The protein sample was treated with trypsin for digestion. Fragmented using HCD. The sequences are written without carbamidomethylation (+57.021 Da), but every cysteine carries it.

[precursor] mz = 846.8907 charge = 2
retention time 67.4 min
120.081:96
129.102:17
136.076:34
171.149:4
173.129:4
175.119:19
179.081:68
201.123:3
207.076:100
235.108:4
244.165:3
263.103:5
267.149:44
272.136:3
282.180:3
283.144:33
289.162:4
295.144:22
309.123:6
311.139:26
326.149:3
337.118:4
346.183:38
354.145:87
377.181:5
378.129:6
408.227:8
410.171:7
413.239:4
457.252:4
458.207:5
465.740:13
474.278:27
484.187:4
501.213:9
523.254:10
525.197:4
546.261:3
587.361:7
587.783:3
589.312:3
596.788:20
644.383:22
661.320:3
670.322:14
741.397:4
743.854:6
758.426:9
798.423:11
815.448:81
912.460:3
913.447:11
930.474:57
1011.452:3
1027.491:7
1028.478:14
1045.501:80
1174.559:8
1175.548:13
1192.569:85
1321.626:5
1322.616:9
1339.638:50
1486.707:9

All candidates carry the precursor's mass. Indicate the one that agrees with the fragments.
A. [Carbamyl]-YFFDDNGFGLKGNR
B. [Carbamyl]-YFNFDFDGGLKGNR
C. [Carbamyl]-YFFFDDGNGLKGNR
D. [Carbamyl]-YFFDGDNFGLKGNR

Select C ([Carbamyl]-YFFFDDGNGLKGNR). The b and y ion matches total 15 for A, 12 for B, 22 for C and 15 for D.

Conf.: confident
Annotated peaks: 207.08: b_1 | 120.08: imm F | 354.15: b_2 | 1192.57: y_11 | 815.45: y_8 | 1045.50: y_10 | 179.08: a_1 | 930.47: y_9 | 1339.64: y_12 | 267.15: internal-FF-CO | 346.18: y_3 | 136.08: imm Y | 474.28: y_4 | 295.14: internal-FF | 644.38: y_6 | 596.79: y_11++ | 175.12: y_1 | 1028.48: y_10-NH3 | 670.32: y_12++ | 465.74: y_9++ | 1175.55: y_11-NH3 | 913.45: y_9-NH3 | 798.42: y_8-NH3 | 523.25: y_10++ | 1486.71: y_13 | 501.21: b_3 | 758.43: y_7 | 1322.62: y_12-NH3 | 408.23: y_8++ | 1174.56: y_11-H2O | 587.36: y_5 | 410.17: internal-FFD | 1027.49: y_10-H2O | 743.85: y_13++ | 378.13: internal-FDD | 1321.63: y_12-H2O | 263.10: internal-FD | 525.20: internal-FFDD | 289.16: y_2 | 457.25: y_4-NH3 | 235.11: internal-FD-CO | 741.40: y_7-NH3 | 326.15: a_2 | 912.46: y_9-H2O | 272.14: y_2-NH3 | 587.78: y_11-H2O++ | 661.32: y_12-H2O++